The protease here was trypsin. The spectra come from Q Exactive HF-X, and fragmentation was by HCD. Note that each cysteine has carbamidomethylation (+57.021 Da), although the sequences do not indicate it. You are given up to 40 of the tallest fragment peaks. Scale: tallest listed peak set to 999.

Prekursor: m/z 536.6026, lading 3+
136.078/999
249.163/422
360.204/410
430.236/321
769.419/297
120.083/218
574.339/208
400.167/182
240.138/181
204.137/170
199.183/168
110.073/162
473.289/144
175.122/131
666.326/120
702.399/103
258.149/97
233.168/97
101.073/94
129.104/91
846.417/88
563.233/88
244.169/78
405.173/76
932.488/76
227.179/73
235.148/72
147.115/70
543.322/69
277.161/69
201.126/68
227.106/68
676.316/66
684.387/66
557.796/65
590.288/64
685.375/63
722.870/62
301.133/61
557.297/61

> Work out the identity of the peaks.
147.115 y1
204.137 y2
430.236 y4
543.322 y5
769.419 y7
932.488 y8
666.326 y11++
722.870 y12++
277.161 b2
676.316 b5
129.104 y1-H2O
249.163 a2
227.106 internal-PE
301.133 internal-HY
400.167 internal-FDH
563.233 internal-FDHY
110.073 Imm-H
120.083 Imm-F
136.078 Imm-Y

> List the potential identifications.
YLFDHYPELPEGK (firm)

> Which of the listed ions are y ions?
y1, y2, y4, y5, y7, y8, y11 and y12.

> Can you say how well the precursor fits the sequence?
Theoretical m/z 536.5962; mass error +11.9 ppm.

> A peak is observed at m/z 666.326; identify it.
m/z 666.326: y11++, the last 11 residues (FDHYPELPEGK), charge 2+.